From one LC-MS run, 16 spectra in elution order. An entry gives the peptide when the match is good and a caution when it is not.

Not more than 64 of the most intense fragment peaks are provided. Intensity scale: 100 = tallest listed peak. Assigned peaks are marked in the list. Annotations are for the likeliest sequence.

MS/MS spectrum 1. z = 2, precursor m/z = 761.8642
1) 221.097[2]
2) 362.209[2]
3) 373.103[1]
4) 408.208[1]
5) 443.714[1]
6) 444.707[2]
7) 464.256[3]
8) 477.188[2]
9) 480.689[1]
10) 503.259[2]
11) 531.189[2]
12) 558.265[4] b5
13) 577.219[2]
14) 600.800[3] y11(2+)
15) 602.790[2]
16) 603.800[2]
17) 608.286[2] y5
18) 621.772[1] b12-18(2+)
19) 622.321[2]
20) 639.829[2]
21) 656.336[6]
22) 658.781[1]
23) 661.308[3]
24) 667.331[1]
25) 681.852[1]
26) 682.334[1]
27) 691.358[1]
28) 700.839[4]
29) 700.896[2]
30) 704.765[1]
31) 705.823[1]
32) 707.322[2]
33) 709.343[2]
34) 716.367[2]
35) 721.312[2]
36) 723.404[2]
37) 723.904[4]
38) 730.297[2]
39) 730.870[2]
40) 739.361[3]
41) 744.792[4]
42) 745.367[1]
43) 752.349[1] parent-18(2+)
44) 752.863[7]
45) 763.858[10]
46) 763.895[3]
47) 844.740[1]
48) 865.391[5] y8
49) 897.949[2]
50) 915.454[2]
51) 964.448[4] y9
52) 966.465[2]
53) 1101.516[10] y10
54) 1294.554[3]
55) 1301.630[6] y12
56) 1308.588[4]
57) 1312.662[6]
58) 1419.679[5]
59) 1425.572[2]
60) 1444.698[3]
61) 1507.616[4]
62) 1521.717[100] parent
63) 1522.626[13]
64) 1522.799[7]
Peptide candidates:
1) GYTVHVAADC(cam)SVSR picked at isotope +1 (85%)
2) other (15%)
Chemical formula: C63H100N20O22S | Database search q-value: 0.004

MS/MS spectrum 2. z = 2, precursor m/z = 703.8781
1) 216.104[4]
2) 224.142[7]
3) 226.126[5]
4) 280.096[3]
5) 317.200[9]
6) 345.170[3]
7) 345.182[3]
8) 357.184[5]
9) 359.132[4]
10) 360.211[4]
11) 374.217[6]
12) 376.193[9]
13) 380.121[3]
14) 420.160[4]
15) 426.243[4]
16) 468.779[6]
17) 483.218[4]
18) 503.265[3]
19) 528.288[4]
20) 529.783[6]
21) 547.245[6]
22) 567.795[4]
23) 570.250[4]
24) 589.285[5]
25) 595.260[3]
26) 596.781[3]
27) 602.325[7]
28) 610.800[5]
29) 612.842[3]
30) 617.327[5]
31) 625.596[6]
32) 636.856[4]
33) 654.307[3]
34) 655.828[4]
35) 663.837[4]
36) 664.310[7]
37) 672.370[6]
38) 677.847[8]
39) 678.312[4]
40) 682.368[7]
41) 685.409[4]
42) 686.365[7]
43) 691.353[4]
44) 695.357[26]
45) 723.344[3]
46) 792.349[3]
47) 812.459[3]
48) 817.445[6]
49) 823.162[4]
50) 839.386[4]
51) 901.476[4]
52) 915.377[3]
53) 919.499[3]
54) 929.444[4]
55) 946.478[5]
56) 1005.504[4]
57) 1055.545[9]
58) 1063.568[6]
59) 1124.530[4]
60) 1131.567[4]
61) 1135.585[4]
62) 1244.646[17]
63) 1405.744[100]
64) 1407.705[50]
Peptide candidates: not identified

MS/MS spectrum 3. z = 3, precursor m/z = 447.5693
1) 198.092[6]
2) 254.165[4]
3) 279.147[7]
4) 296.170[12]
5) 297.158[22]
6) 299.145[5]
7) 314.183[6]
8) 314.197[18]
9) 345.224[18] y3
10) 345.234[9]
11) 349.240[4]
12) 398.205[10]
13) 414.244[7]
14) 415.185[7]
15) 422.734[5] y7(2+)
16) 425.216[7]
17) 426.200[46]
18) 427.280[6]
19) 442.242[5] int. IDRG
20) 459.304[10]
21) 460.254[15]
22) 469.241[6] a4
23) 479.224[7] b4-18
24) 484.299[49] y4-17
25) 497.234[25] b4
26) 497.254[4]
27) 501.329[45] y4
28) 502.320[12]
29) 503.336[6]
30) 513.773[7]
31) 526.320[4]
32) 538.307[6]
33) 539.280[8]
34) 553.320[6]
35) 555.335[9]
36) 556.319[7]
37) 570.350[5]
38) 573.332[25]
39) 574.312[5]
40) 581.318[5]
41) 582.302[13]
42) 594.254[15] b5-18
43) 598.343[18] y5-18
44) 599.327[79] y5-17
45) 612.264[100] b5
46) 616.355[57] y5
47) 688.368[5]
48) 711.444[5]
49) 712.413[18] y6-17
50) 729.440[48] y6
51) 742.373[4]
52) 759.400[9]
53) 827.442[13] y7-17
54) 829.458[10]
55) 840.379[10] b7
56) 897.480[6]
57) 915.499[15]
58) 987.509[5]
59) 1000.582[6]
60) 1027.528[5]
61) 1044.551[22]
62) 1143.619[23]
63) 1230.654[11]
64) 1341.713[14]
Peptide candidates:
1) QKE(-h2o)EDIDRGLR (15%)
2) QKE(-h2o)DEIDRGLR (5%)
3) QKEDE(-h2o)IDRGLR (5%)
4) QKED(-h2o)EIDRGLR (5%)
5) other (70%)

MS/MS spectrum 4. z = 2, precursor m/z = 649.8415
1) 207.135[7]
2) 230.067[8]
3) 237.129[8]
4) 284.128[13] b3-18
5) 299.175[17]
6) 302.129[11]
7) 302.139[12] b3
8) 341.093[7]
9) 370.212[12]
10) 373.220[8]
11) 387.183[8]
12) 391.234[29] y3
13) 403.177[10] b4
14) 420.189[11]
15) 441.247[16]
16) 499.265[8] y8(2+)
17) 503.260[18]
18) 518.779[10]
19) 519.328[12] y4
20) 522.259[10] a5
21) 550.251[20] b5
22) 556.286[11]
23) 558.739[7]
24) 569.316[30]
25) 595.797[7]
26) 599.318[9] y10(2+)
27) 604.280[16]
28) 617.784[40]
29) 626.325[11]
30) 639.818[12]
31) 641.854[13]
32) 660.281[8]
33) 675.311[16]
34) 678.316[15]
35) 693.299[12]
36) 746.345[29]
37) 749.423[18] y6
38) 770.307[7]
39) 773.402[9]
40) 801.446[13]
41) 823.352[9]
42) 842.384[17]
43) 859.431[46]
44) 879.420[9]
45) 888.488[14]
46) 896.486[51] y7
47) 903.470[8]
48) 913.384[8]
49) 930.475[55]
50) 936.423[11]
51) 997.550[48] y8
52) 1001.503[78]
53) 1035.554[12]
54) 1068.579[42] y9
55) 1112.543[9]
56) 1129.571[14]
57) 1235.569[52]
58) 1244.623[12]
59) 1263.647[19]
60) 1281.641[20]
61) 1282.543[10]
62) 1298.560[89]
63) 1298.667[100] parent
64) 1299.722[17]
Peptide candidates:
1) TEATFETKPFK (99%)
Chemical formula: C60H91N13O19 | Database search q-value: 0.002 | Cleavage: one end was not made by the enzyme

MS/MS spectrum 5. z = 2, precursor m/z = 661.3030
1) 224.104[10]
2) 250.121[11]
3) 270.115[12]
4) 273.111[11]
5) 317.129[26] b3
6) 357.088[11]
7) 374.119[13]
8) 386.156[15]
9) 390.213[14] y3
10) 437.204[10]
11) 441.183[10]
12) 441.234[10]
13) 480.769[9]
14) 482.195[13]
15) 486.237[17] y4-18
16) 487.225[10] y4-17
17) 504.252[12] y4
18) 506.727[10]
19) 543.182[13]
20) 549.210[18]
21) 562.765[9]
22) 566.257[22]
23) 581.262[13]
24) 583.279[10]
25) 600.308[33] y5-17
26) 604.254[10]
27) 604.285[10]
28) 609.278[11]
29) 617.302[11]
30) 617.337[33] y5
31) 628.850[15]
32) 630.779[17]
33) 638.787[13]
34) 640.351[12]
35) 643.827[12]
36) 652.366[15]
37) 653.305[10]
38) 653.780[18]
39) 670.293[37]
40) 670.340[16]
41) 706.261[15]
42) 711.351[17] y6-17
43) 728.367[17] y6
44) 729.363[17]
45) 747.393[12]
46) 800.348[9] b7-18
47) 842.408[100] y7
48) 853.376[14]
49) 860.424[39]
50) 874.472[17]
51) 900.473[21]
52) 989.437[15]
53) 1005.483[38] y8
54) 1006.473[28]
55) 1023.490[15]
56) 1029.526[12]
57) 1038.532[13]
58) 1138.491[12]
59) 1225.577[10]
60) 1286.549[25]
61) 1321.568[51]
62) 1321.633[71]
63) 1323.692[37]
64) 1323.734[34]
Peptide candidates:
1) ANMYNE(-h2o)LNNTR (90%)
Chemical formula: C54H84N18O19S | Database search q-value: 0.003

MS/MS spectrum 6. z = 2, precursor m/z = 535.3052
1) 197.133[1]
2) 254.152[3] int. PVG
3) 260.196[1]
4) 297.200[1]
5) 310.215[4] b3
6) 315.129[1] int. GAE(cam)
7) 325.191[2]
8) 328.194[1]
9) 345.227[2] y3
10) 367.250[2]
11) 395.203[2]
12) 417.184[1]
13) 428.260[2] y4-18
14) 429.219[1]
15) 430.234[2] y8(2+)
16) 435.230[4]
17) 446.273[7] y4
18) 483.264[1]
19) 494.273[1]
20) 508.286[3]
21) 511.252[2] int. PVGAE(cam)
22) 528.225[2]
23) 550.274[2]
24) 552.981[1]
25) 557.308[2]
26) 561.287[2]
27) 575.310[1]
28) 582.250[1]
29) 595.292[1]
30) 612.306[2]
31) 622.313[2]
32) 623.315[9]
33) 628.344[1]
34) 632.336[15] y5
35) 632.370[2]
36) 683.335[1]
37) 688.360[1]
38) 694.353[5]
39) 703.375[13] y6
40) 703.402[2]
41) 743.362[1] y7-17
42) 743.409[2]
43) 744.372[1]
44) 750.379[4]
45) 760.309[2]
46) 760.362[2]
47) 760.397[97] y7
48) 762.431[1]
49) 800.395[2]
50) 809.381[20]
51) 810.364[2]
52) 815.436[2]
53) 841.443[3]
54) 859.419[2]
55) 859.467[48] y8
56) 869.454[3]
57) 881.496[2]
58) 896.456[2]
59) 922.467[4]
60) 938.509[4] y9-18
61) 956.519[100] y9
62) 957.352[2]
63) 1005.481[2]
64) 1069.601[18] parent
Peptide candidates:
1) IPVGAE(cam)TLGR (75%)
2) other (25%)

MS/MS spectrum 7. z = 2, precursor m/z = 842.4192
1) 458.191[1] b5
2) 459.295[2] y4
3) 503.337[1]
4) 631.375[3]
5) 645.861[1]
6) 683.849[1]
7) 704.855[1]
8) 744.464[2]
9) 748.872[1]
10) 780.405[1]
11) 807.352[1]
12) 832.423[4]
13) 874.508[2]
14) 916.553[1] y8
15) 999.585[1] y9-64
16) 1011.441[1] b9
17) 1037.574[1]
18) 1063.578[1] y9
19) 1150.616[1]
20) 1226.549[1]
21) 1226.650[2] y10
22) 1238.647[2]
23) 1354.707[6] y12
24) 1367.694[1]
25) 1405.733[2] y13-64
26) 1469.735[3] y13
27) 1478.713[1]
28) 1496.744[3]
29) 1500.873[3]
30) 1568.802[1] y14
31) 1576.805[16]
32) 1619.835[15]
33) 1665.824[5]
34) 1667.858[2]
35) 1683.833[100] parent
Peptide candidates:
1) DVDGAYM(ox)TK(me)VDLQAK (30%)
2) DVDGAYM(ox)TKVD(me)LQAK (10%)
3) other (60%)
The peaks do not settle the modification site.

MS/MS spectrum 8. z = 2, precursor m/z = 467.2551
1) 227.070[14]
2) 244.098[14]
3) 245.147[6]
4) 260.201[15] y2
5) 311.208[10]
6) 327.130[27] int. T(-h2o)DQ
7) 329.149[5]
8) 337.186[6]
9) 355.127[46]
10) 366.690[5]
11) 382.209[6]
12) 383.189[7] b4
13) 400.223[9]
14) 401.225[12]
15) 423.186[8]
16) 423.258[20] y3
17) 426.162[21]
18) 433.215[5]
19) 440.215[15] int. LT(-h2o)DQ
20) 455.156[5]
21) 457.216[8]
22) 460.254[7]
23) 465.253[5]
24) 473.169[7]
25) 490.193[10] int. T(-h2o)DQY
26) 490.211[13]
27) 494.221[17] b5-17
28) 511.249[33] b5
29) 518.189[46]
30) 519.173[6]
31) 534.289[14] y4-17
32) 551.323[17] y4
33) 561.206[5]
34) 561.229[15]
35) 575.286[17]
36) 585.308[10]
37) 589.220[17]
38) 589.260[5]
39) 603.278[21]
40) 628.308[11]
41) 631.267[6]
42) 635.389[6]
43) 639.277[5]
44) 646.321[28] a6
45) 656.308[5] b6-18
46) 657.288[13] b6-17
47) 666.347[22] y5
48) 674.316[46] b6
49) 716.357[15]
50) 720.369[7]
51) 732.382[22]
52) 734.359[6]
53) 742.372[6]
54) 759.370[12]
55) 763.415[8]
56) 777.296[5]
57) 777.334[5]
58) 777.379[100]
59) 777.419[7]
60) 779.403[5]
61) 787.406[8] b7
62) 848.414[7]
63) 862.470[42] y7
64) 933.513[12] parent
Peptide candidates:
1) ALT(-h2o)DQYLK (85%)
2) other (15%)
Chemical formula: C43H68N10O13 | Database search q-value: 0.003

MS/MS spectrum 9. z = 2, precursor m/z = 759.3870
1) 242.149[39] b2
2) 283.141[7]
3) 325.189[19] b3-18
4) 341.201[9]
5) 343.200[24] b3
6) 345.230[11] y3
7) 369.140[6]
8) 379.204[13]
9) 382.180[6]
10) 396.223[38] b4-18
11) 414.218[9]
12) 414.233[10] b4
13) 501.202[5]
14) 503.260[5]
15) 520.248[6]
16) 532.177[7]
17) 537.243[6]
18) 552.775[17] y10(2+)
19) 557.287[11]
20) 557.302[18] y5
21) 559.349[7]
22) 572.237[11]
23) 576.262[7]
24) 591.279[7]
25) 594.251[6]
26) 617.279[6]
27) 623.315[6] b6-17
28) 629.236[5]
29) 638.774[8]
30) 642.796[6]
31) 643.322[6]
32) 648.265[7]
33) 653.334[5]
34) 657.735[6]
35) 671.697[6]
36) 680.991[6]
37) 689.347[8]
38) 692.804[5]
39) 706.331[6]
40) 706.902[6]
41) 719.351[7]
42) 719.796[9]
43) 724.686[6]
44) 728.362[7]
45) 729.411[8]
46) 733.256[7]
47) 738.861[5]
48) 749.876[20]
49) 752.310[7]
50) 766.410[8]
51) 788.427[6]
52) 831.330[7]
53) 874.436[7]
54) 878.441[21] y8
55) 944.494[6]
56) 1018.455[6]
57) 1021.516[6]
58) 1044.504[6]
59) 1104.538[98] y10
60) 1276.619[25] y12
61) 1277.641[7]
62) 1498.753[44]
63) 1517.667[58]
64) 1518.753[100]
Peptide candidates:
1) LQTAPEGTYPN(deam)GIR (80%)
2) other (20%)

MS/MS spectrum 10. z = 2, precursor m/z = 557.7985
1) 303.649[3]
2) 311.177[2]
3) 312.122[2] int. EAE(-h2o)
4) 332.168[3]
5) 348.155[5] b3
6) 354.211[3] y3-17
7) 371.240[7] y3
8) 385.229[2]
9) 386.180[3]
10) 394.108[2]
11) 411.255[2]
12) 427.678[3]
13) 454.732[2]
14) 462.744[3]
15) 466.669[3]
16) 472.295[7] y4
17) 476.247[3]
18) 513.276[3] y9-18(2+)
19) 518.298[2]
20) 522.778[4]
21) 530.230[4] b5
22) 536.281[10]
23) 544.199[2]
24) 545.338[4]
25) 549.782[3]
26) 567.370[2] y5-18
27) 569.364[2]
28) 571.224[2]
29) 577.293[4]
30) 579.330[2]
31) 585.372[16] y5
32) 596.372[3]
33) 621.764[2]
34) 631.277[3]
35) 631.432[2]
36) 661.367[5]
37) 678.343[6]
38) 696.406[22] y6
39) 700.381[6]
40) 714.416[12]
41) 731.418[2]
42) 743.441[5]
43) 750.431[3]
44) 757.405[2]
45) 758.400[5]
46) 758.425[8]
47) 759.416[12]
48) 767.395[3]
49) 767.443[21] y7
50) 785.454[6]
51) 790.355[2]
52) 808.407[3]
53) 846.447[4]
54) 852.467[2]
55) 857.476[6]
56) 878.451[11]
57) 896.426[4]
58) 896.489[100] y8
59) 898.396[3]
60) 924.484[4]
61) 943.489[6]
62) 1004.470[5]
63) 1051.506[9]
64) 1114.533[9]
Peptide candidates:
1) AFEAE(-h2o)ITPVR (65%)
2) AFE(-h2o)AEITPVR (15%)
3) other (20%)
The peaks do not settle the modification site.

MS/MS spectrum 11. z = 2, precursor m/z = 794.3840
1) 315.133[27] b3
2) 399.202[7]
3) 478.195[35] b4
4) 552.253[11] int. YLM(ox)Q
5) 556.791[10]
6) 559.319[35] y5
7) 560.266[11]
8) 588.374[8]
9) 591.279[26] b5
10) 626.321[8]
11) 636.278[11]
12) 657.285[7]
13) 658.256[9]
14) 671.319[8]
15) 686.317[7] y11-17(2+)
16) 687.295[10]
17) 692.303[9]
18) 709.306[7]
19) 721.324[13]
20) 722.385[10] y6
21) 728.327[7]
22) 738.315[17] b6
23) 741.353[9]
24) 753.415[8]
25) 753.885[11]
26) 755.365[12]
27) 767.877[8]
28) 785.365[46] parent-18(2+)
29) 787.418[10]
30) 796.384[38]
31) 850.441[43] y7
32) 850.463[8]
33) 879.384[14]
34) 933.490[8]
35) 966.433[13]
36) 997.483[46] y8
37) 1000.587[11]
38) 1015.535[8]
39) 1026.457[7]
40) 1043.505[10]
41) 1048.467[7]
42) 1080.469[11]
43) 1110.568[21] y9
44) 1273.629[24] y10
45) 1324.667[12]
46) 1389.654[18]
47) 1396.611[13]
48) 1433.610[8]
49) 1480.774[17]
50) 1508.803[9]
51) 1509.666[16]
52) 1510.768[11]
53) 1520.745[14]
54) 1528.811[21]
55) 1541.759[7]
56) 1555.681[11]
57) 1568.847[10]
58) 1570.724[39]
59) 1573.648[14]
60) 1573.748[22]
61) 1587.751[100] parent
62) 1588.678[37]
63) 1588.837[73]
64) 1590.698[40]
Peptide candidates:
1) (cam)-AADYLM(ox)QYNQGIK (55%)
2) AAD(cam)YLM(ox)QYNQGIK (15%)
3) other (30%)
The peaks do not settle the modification site.

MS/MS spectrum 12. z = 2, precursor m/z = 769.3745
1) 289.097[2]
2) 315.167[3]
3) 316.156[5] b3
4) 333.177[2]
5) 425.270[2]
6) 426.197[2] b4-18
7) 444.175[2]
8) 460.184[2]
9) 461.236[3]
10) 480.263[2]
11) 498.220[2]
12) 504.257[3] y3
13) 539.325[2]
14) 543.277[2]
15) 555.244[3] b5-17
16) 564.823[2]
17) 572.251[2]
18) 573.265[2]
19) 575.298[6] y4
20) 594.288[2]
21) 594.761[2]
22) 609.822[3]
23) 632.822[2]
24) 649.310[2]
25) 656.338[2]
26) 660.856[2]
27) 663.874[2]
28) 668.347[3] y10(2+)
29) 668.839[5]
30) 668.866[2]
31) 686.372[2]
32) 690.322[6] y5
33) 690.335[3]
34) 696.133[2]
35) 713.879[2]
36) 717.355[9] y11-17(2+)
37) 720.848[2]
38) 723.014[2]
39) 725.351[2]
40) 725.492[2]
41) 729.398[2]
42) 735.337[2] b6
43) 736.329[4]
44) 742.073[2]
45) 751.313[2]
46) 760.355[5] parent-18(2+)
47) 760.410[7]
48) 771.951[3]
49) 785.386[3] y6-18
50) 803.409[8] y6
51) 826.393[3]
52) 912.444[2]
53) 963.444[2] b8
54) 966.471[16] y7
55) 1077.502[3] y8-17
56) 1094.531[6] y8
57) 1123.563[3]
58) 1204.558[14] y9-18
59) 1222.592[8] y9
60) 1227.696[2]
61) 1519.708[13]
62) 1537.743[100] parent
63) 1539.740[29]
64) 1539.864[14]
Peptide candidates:
1) SDLQQYIDAH(cam)YK (70%)
2) other (30%)

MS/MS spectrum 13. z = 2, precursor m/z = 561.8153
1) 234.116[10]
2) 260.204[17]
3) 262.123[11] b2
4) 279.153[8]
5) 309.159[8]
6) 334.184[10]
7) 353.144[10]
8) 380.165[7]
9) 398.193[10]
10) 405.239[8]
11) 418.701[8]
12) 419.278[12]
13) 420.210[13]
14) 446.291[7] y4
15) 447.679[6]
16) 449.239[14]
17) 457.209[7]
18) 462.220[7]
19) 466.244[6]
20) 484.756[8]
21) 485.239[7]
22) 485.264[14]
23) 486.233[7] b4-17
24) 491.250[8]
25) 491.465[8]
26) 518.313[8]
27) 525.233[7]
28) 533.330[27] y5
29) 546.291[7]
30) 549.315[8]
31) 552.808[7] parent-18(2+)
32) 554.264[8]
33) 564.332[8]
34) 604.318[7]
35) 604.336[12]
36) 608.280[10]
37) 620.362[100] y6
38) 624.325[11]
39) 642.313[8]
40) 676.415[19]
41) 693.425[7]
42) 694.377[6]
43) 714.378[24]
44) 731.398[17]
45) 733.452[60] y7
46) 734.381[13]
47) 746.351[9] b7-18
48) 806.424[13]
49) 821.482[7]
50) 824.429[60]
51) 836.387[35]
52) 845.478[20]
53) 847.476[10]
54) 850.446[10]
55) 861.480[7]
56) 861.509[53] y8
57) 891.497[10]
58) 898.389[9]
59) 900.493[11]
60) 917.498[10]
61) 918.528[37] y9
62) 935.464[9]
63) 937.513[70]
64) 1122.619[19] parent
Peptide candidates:
1) (cam)-FGQLSSSVLK (80%)
2) other (20%)

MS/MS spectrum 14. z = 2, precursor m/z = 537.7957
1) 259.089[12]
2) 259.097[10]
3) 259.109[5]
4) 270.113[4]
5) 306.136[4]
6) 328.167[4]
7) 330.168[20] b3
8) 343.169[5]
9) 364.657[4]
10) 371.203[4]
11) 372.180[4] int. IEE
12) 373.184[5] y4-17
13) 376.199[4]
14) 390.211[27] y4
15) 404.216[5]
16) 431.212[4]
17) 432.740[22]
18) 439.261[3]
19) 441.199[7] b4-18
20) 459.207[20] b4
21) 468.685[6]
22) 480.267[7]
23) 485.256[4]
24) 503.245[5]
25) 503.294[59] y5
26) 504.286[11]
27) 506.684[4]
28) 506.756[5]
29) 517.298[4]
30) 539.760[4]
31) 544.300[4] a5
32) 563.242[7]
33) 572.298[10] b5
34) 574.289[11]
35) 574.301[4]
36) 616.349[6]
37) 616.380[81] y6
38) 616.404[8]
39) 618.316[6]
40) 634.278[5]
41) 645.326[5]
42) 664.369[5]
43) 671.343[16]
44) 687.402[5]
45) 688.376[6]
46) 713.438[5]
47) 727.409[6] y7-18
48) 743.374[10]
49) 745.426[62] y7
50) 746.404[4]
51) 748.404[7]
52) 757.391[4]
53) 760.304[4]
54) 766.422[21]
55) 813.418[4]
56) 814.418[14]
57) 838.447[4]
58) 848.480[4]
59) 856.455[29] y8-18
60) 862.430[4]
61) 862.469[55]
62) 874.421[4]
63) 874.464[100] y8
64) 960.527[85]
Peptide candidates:
1) SIEELIASGR (99%)
Chemical formula: C45H79N13O17 | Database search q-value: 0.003

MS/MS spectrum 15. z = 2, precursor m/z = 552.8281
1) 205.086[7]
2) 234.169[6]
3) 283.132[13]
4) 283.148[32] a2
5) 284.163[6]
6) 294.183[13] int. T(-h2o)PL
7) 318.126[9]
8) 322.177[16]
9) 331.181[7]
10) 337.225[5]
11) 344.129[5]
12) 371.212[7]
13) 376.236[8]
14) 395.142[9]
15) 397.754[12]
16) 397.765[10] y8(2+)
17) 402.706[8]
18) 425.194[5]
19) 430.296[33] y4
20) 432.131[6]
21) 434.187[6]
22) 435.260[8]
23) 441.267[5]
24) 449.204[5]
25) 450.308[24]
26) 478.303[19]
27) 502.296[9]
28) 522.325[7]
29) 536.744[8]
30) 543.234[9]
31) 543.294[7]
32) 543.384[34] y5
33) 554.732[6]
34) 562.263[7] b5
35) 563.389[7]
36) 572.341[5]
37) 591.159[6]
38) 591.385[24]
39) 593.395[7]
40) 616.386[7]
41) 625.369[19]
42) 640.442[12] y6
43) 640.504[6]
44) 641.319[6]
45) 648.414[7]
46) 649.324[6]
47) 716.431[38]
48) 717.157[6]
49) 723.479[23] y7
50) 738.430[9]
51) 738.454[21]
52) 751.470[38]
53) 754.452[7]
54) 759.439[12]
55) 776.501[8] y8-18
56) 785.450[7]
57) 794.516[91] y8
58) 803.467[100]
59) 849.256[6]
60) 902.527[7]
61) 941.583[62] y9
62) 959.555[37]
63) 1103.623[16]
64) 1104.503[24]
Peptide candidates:
1) YFAT(-h2o)PLLLGK (90%)
Chemical formula: C56H85N11O12 | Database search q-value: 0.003

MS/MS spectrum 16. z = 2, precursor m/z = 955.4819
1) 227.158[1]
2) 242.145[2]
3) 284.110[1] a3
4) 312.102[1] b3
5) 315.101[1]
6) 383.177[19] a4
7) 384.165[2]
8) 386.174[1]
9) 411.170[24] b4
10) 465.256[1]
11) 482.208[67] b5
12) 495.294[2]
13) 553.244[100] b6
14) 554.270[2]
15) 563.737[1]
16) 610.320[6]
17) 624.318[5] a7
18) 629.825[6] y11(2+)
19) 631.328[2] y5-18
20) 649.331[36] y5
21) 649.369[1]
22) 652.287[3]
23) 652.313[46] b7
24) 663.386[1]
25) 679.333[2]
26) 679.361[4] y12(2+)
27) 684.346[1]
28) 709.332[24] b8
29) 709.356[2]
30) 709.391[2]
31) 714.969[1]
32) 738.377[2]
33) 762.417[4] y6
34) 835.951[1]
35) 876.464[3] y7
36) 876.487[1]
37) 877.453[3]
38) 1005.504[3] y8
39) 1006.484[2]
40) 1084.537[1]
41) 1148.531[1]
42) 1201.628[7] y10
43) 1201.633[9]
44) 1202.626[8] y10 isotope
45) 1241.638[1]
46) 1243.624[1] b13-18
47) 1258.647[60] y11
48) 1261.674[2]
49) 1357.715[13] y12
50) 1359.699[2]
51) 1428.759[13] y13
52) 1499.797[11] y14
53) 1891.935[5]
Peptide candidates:
1) C(pyrocam)PAVAAVGPVENLPDYVR (70%)
2) other (30%)

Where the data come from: Digestion protease: trypsin. Spectra were acquired on timsTOF Pro.